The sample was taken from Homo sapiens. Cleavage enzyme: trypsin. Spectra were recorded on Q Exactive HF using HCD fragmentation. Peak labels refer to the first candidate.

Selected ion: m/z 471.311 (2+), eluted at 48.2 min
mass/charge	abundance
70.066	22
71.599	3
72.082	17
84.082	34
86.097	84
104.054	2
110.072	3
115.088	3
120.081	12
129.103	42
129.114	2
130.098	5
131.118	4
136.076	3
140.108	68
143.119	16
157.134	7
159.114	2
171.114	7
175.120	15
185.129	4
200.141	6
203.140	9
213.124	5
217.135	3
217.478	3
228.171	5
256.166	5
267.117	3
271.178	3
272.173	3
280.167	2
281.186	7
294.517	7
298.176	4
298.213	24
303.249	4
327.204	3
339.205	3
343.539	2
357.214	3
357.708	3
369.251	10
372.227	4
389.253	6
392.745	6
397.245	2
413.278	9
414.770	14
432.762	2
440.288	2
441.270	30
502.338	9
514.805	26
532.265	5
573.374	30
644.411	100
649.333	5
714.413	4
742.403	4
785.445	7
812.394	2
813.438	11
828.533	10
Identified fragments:
86.10 → Imm-L/I
129.11 → Imm-R
157.13 → int. AI-CO
175.12 → y1
185.13 → int. AI
228.17 → int. K(prop)A-CO
256.17 → int. K(prop)A
271.18 → y2-NH3
281.19 → b2-NH3
298.21 → b2
327.20 → int. K(prop)AA
357.21 → int. AAIT
369.25 → b3
372.23 → y3-NH3
389.25 → y3
414.77 → y7 2+
440.29 → b4
502.34 → y4
573.37 → y5
644.41 → y6
828.53 → y7
Proposed peptide: LK(prop)AAITIR
Match confidence: good
Chemical formula: C43H80N12O11
Theoretical neutral mass: 940.6070 Da
Share of listed intensity explained: 46%
Backbone bonds with an ion: 6 of 7
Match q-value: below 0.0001
From protein: ATP-binding cassette sub-family E member 1 (ABCE1, P61221)
Location: 253-260
Stretches of unproven order: T6-I7